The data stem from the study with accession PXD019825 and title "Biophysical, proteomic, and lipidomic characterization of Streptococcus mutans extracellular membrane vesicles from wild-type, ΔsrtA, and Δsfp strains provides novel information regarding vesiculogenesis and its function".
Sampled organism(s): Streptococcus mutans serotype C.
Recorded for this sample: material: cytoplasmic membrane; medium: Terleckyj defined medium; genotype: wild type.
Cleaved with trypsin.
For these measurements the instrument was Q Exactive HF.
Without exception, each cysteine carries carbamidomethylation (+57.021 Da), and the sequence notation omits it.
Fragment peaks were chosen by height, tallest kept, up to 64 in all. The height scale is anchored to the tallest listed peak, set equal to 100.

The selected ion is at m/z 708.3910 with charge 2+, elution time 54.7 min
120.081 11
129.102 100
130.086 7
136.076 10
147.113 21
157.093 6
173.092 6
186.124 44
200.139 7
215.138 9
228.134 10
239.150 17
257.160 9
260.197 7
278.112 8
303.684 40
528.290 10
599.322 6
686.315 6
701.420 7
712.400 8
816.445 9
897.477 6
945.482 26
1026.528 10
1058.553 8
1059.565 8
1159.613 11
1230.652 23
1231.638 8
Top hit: GKATIEDAEQLLK
Est. probability: 99%
Could also be: none found
Modifications: none | Theoretical neutral mass: 1414.7668 Da | Share of listed intensity explained: 66% | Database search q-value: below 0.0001 | Source protein: Phosphate acetyltransferase (pta, A0AAX1K515) | Position in protein: 93-105 | Organism: Streptococcus mutans | Measured neutral mass: 1414.767 Da
Peak labels: 129.102 = y1-H2O+; 130.086 = y1-NH3+; 147.113 = y1+; 173.092 = int AT; 186.124 = b2+; 200.139 = int KA; 215.138 = int TI; 239.150 = b3-H2O+; 257.160 = b3+; 260.197 = y2+; 701.420 = y6+; 816.445 = y7+; 945.482 = y8+; 1159.613 = y10+; 1230.652 = y11+